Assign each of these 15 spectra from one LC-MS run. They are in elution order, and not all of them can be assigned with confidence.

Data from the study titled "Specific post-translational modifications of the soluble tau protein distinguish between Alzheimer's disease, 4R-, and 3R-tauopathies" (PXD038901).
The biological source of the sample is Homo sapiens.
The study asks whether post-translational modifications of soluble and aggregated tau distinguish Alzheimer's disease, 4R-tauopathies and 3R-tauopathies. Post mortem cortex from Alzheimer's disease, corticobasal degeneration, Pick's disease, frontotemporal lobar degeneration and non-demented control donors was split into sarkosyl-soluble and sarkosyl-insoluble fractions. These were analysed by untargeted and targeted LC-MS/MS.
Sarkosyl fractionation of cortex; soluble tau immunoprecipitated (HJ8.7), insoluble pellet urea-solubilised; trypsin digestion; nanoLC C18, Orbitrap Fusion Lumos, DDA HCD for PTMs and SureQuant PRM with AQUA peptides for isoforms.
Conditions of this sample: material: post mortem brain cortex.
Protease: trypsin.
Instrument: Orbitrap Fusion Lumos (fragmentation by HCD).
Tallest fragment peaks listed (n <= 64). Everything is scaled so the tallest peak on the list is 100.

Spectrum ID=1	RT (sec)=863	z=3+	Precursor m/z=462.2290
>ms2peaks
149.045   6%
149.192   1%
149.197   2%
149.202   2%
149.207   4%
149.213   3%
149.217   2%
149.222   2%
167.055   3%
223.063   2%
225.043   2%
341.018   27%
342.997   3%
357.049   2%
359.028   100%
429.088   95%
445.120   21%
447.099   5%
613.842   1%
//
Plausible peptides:
* HHVLHDQEVDR [low, 60%]
* other [low, 40%]
Neutral mass: 1383.665 Da
What each peak is: nothing assigned

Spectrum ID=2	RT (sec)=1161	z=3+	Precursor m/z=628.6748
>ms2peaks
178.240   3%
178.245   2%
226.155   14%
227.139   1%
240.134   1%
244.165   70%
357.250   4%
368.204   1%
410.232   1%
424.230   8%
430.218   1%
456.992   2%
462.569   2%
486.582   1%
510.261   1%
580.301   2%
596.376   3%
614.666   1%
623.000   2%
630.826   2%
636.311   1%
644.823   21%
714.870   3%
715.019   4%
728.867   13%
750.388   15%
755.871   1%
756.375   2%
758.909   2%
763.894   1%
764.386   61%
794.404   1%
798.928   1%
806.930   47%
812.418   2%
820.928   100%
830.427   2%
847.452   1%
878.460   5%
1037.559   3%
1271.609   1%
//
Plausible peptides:
* GGPRPRPEPSQEPAALPK [high, 90%]
Neutral mass: 1883.003 Da
Stretches of unproven order: G1-R4, P5-E8, P9-Q11, P13-A14, P17-K18
What each peak is: y2-H2O 226.16, y2-NH3 227.14, int. PAA 240.13, y2 244.17, y3 357.25, b4 368.20, b8++ 424.23, b11++ 580.30, y6 596.38, precursor-NH3+++ 623.00, b12-NH3++ 636.31, b12++ 644.82, b14++ 728.87, y14-NH3++ 750.39, b15-NH3++ 755.87, b15-NH3++ iso1 756.38, y14++ 758.91, b15++ 764.39, b16-NH3++ 812.42, b16++ 820.93, b8-NH3 830.43, b8 847.45, y10 1037.56, b12-NH3 1271.61

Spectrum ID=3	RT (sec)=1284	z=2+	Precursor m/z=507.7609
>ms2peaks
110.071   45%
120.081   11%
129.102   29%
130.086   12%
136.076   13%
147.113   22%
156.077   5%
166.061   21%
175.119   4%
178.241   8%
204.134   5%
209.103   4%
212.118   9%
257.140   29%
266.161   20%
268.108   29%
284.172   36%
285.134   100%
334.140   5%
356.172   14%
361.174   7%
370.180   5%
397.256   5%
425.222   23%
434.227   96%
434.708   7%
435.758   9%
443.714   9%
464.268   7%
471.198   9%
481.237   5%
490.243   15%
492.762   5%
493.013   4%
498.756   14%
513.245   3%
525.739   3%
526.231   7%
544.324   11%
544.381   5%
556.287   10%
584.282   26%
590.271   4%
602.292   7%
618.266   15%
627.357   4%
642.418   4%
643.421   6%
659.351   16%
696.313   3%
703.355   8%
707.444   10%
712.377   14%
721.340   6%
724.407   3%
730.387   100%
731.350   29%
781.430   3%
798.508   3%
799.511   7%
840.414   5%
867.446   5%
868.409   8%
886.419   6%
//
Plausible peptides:
* FHADFIHK [very high, 99%]
Neutral mass: 1013.507 Da
Stretches of unproven order: none
What each peak is: imm H 110.07, imm F 120.08, y1-H2O 129.10, y1-NH3 130.09, y1 147.11, int. HA 209.10, a2 257.14, y2-H2O 266.16, y2 284.17, b2 285.13, int. ADF 334.14, b3 356.17, y3 397.26, y7-H2O++ 425.22, y7++ 434.23, b7++ 434.71, b4 471.20, precursor-H2O++ 498.76, int. DFIH 513.25, y4 544.32, a5 590.27, b5 618.27, y5 659.35, a6 703.36, y6-H2O 712.38, y6 730.39, b6 731.35, a7 840.41, y7 867.45, b7 868.41

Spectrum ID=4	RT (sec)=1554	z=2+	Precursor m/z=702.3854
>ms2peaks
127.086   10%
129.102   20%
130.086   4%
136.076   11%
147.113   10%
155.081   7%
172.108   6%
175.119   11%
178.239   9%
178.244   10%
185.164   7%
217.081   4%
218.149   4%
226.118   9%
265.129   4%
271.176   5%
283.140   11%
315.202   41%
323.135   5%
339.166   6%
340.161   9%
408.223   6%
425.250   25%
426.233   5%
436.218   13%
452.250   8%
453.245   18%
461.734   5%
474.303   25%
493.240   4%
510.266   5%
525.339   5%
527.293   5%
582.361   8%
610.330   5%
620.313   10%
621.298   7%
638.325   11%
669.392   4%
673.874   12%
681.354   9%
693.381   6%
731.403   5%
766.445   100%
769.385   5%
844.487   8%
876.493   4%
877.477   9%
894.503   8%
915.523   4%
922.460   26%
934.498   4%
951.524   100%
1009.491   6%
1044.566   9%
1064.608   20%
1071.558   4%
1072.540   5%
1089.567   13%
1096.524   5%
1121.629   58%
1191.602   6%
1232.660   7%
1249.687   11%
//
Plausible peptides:
* GPQGLGQPSGPLPAK [very high, 99%]
Neutral mass: 1402.756 Da
Stretches of unproven order: P11-L12
What each peak is: a2 127.09, y1-H2O 129.10, y1-NH3 130.09, y1 147.11, b2 155.08, y2 218.15, int. PQ 226.12, b3-H2O 265.13, b3 283.14, y3 315.20, b4-NH3 323.14, int. PSGP 339.17, b4 340.16, a5 425.25, b5-NH3 436.22, int. PSGPL 452.25, b5 453.25, b6-NH3 493.24, b6 510.27, y5 525.34, y6 582.36, a7 610.33, b7-H2O 620.31, b7-NH3 621.30, b7 638.33, y7 669.39, y14++ 673.87, precursor-H2O++ 693.38, y8 766.45, y9-H2O 876.49, y9-NH3 877.48, y9 894.50, y10-NH3 934.50, y10 951.52, y11 1064.61, b12-H2O 1071.56, b12-NH3 1072.54, b12 1089.57, y12 1121.63, y13-NH3 1232.66, y13 1249.69

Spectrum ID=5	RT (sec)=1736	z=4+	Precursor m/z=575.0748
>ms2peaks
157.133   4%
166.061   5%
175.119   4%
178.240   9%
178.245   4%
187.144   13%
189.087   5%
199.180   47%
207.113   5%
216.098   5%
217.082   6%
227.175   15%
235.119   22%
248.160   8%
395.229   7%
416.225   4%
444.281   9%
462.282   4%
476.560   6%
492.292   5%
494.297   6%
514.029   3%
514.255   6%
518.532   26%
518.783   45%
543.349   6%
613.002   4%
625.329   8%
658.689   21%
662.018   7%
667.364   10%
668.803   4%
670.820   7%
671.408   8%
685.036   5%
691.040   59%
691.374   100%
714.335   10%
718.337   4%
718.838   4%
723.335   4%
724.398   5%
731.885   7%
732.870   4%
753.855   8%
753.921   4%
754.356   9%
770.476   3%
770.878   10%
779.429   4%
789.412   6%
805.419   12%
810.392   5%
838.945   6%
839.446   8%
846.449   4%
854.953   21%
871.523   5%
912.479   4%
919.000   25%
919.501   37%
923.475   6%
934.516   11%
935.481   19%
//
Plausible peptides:
* LLPHKVFEGNRPTNSIVFTK [very high, 99%]
Neutral mass: 2296.270 Da
Stretches of unproven order: G9-I16, T19-K20
What each peak is: a2 199.18, b2 227.18, y2 248.16, y3 395.23, int. PHKV 462.28, y4 494.30, y18++++ 518.53, y18++++ iso1 518.78, y16+++ 613.00, y17+++ 658.69, y12++ 667.36, y18+++ 691.04, y18+++ iso1 691.37, y13++ 731.89, y14++ 805.42, y15++ 854.95, y16++ 919.00, y16++ iso1 919.50

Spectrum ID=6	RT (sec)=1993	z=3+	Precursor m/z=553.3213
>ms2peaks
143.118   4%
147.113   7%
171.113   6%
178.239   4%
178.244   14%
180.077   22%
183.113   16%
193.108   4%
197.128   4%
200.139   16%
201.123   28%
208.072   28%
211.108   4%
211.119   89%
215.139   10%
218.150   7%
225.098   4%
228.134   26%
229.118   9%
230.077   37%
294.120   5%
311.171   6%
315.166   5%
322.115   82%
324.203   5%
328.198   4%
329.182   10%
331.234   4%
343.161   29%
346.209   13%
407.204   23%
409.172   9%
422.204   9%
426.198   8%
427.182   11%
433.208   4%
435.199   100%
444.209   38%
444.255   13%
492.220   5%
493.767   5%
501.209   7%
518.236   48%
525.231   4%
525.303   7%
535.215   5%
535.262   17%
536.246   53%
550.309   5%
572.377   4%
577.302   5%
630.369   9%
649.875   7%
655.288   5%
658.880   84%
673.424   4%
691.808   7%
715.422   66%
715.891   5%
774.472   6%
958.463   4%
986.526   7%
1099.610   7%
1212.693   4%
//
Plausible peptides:
* EVIGSRLETTQLLAK [very high, 99%]
Neutral mass: 1656.942 Da
Stretches of unproven order: E1-V2, S5-E8, Q11-L12
What each peak is: y1 147.11, y2-H2O 200.14, a2 201.12, b2-H2O 211.11, y2 218.15, b2 229.12, y3 331.23, y5 572.38, y11++ 630.37, y12-H2O++ 649.88, y12++ 658.88, y6 673.42, y13++ 715.42, y7 774.47

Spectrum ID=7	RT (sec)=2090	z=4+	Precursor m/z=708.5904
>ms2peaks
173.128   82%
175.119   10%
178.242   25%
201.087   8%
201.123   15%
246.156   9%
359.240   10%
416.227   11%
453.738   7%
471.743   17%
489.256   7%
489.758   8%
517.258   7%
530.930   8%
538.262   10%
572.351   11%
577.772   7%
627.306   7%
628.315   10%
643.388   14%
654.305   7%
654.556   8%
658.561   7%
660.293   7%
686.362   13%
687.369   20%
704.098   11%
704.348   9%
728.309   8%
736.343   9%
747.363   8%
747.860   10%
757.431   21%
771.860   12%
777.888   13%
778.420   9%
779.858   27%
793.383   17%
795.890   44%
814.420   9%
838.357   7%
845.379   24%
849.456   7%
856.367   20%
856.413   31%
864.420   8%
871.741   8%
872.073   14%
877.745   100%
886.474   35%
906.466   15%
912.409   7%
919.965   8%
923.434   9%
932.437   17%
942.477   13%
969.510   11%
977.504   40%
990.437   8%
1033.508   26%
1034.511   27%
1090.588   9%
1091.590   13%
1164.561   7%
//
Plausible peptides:
* SIPLRGFDQQMSSMVIEHM(ox)ASHGTR [high, 90%]
Neutral mass: 2830.332 Da
Stretches of unproven order: S1-I2, P3-D8, S13-M14, I16-E17, H18-M19, A20-T24
What each peak is: a2 173.13, y1 175.12, b2 201.12, y10++ 577.77, y11++ 627.31, y6 628.32, y23++++ 658.56, int. PLRGFD 686.36, y13-CH4SO++ 704.35, y13++ 736.34, y14-CH4SO++ 747.86, y14++ 779.86, y15++ 845.38, y23+++ 877.75, b8 886.47, y8 912.41

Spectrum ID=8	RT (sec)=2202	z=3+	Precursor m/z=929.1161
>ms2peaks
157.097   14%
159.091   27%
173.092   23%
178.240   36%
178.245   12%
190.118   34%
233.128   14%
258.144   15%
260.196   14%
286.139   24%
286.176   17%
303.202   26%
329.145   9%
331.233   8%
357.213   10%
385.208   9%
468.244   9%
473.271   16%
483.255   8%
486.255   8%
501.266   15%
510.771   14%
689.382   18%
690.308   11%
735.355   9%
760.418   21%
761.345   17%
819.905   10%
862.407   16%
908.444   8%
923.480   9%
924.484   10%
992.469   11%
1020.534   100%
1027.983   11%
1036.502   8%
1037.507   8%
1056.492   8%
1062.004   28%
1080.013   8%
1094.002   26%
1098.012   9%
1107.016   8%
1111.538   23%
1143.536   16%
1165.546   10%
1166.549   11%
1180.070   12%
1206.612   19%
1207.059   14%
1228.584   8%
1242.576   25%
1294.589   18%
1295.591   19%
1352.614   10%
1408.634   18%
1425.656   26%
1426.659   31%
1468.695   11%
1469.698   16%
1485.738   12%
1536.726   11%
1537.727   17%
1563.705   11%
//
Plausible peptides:
* SGVSGIVGM(ox)EVDGLPFHNTHAEM(ox)IQK [low, 60%]
* other [low, 40%]
Neutral mass: 2784.326 Da
What each peak is: y2-NH3 258.14, a6 473.27, b6-H2O 483.26, b6 501.27, y14++ 819.91, y18-NH3++ 1056.49, y12 1468.70, y12 iso1 1469.70

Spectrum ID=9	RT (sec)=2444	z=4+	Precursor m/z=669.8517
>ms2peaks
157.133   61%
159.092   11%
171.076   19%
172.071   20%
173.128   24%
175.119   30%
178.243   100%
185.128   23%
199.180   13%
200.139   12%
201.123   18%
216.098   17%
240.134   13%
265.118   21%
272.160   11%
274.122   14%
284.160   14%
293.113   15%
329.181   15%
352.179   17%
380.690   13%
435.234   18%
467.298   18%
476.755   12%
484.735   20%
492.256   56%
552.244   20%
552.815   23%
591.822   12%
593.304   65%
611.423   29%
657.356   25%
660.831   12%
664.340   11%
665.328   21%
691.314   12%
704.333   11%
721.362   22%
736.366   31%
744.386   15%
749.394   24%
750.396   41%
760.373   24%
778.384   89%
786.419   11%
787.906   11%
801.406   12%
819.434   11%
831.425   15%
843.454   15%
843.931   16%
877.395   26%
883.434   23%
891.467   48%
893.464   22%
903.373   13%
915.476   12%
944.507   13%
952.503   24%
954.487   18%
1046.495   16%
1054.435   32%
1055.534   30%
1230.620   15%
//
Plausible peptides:
* ALSQGVESVKKEIDDSVLGQTGPYR [high, 90%]
Neutral mass: 2675.378 Da
Stretches of unproven order: A1-L2, Q4-S16, P23-Y24
What each peak is: a2 157.13, y1 175.12, b2 185.13, b3 272.16, int. LSQ 329.18, y6-H2O++ 352.18, y7-H2O++ 380.69, y3 435.23, y4 492.26, y5 593.30, y6-NH3 704.33, y6 721.36, y7-H2O 760.37, y7 778.38, y23+++ 831.43, b16++ 843.93, y8 891.47, b17++ 893.46

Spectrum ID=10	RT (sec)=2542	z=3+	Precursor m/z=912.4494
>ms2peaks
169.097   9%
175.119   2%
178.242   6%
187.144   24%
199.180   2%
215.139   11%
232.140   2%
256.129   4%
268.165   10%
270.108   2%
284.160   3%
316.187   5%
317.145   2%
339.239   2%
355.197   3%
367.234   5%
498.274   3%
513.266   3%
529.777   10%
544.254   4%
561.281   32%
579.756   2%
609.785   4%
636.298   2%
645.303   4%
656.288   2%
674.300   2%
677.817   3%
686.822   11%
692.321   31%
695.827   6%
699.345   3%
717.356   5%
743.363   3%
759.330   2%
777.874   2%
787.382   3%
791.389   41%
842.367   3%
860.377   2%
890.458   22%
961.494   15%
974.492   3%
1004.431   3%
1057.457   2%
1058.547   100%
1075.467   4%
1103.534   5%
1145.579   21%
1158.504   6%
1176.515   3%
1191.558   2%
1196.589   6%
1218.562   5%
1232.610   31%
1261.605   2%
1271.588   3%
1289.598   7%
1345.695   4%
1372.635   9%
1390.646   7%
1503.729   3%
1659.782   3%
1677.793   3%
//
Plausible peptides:
* TITSQWKEEDATLSSPAVVMPTMGR [very high, 99%]
Neutral mass: 2734.326 Da
Stretches of unproven order: T1-I2, S4-W6, K7-E8, P21-M23
What each peak is: int. PA 169.10, y1 175.12, a2 187.14, b2 215.14, y2 232.14, int. SPA 256.13, int. PAV 268.17, b3 316.19, int. TSQ 317.15, int. SPAV 355.20, int. PAVV 367.23, int. PAVVM 498.27, b5-H2O 513.27, y10++ 529.78, y5-NH3 544.25, y5 561.28, b10++ 609.79, b11-H2O++ 636.30, b11++ 645.30, b12-H2O++ 686.82, y6 692.32, b12++ 695.83, b6-H2O 699.35, b6 717.36, b13-H2O++ 743.36, y7 791.39, y8 890.46, y9 961.49, b8 974.49, y10 1058.55, b9 1103.53, y11 1145.58, b10 1218.56, y12 1232.61, a11 1261.61, b11-H2O 1271.59, b11 1289.60, y13 1345.70, b12-H2O 1372.64, b12 1390.65, b13 1503.73, b15-H2O 1659.78, b15 1677.79

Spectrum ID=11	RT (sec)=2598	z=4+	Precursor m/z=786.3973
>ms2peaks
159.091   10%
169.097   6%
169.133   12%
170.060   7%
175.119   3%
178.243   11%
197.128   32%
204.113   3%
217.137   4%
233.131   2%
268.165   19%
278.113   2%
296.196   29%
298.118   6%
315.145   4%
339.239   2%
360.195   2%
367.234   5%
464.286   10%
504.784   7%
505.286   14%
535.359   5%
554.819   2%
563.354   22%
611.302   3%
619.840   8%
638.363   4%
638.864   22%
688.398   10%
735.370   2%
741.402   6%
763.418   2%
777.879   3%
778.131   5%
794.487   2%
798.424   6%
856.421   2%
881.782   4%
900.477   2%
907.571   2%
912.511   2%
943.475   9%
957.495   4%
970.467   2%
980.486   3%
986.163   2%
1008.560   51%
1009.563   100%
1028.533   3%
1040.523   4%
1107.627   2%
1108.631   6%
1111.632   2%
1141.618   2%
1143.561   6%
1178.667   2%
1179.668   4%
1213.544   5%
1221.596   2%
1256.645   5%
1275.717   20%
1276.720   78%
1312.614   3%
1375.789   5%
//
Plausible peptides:
* WQGQYEGLRGQDLGQAVLDAGHSVSTLEK [high, 90%]
Neutral mass: 3141.560 Da
Stretches of unproven order: G3-Q4, Y5-V17, S23-K29
What each peak is: imm W 159.09, b2-NH3 298.12, b2 315.15, y7 763.42, y25+++ 881.78, y8 900.48, y27+++ 943.48, y9 957.50, y28+++ 986.16, y10 1028.53, y11 1143.56, y12 1256.65

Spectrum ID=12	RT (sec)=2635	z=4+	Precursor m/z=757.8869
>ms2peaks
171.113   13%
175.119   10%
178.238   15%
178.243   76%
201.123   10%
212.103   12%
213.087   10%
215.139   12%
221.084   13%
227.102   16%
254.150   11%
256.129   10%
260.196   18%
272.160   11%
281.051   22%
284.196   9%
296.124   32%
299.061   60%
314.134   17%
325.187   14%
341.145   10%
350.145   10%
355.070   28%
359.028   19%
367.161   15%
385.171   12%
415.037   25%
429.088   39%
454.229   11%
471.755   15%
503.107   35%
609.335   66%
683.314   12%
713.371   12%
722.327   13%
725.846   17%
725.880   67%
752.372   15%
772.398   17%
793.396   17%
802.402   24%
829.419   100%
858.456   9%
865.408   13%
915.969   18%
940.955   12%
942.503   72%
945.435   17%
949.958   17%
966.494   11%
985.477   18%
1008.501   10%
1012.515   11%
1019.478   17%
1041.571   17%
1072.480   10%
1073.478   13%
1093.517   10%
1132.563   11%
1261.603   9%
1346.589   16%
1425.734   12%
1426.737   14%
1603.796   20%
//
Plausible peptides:
* LGTAEIEDAIADHPAVPESAVIGYPHDIK [high, 90%]
Neutral mass: 3027.518 Da
Stretches of unproven order: L1-G2, A4-V16, P17-A20, P25-D27, I28-K29
What each peak is: b2 171.11, b3-H2O 254.15, y2 260.20, b3 272.16, int. AVI 284.20, int. PES-H2O 296.12, int. PES 314.13, b4-H2O 325.19, int. DHP 350.15, int. PESA 385.17, b5-H2O 454.23, y8++ 471.76, y5 609.34, y13++ 713.37, y6 772.40, b16-H2O++ 793.40, b16++ 802.40, y7 829.42, y8 942.50, b19-H2O++ 949.96, b20-H2O++ 985.48, y9 1041.57, y13 1425.73, y13 iso1 1426.74, b16 1603.80

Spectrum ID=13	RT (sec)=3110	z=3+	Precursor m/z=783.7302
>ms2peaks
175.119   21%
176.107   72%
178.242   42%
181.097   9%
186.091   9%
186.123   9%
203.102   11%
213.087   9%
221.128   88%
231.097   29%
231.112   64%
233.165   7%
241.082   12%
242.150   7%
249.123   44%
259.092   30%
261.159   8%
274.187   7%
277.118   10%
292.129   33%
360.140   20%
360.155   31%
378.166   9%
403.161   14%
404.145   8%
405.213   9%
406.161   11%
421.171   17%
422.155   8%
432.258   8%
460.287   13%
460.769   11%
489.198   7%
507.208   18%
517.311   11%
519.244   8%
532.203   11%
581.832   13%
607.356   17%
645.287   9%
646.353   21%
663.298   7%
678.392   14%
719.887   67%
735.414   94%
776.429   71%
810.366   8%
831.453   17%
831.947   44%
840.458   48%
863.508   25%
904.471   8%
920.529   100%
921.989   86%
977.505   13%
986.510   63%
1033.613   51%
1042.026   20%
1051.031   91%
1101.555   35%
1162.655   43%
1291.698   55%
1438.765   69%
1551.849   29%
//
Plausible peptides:
* FTEEYQLFEELGKGAFSVVR [very high, 99%]
Neutral mass: 2348.169 Da
Stretches of unproven order: S17-V18
What each peak is: y1 175.12, int. GK 186.12, int. TE-CO 203.10, int. TE-H2O 213.09, a2 221.13, int. TE 231.10, b2-H2O 231.11, int. LF-CO 233.17, int. EE-H2O 241.08, int. QL 242.15, b2 249.12, int. EE 259.09, int. LF 261.16, y2 274.19, int. FE 277.12, int. YQ 292.13, int. TEE 360.14, b3-H2O 360.16, b3 378.17, int. EYQ-H2O 403.16, int. EEY-H2O 404.15, int. YQL 405.21, int. FEE 406.16, int. EYQ 421.17, int. EEY 422.16, y8++ 432.26, y4 460.29, y9++ 460.77, b4-H2O 489.20, b4 507.21, y10++ 517.31, int. LFEE 519.24, y11++ 581.83, y5 607.36, y12++ 646.35, y6 678.39, y13++ 719.89, y7 735.41, y14++ 776.43, y15-H2O++ 831.45, y15-NH3++ 831.95, y15++ 840.46, y8 863.51, y9 920.53, y16++ 921.99, y17-H2O++ 977.51, y17++ 986.51, y10 1033.61, y18-H2O++ 1042.03, y18++ 1051.03, y19++ 1101.56, y11 1162.66, y12 1291.70, y13 1438.77, y14 1551.85

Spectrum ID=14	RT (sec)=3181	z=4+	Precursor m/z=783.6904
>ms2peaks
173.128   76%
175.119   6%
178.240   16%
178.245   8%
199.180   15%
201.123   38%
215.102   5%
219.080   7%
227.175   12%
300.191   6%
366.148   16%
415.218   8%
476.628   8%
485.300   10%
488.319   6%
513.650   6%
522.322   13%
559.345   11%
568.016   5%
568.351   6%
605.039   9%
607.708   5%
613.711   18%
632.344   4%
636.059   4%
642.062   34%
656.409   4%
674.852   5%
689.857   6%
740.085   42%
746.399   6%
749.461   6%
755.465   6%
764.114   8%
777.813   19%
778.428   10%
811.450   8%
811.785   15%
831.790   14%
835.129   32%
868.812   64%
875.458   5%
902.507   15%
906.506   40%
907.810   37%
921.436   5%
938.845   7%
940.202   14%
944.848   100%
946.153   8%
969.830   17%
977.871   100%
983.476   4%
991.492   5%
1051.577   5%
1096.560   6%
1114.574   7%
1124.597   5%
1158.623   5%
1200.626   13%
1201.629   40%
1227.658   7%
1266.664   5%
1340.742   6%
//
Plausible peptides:
* SLVDLTAVDVPTRQNRFEIVYNLLSLR [moderate, 80%]
* other [very low, 20%]
Neutral mass: 3130.732 Da
What each peak is: a2 173.13, y1 175.12, int. LL-CO 199.18, b2 201.12, int. VD 215.10, int. LL 227.18, b3 300.19, b4 415.22, y4 488.32, y18+++ 740.09, y19+++ 778.43, y20+++ 811.45, y20+++ iso1 811.79, y21+++ 835.13, y22+++ 868.81, y23+++ 906.51, y24+++ 944.85, y25+++ 977.87, y17-NH3++ 1051.58, y19-NH3++ 1158.62, b21-NH3++ 1200.63

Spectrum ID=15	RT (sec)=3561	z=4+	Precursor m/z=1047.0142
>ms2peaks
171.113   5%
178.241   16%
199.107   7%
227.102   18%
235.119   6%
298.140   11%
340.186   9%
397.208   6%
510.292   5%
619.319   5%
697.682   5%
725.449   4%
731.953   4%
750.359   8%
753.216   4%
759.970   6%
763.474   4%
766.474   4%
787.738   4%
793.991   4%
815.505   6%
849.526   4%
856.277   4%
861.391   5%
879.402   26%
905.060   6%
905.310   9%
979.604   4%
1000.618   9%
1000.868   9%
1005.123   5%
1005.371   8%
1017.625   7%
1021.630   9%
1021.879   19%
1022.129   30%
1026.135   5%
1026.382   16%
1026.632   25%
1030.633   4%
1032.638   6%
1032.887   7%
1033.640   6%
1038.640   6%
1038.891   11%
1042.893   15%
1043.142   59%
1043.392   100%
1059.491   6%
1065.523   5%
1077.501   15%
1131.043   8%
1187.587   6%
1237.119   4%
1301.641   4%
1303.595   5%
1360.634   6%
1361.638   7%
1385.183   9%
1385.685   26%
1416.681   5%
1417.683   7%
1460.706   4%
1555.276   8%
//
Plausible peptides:
* HPAELAMEPTPELPAEVLMVEVENVVHEDFQVTEEVK [low, 60%]
* other [low, 40%]
Neutral mass: 4184.028 Da
What each peak is: b2 235.12, b6 619.32, b7 750.36, b8-H2O 861.39, b8 879.40, b10-H2O 1059.49, b10 1077.50, b12 1303.60, y11 1360.63, y11 iso1 1361.64, y24++ 1385.18, y24++ iso1 1385.69, b13 1416.68, b13 iso1 1417.68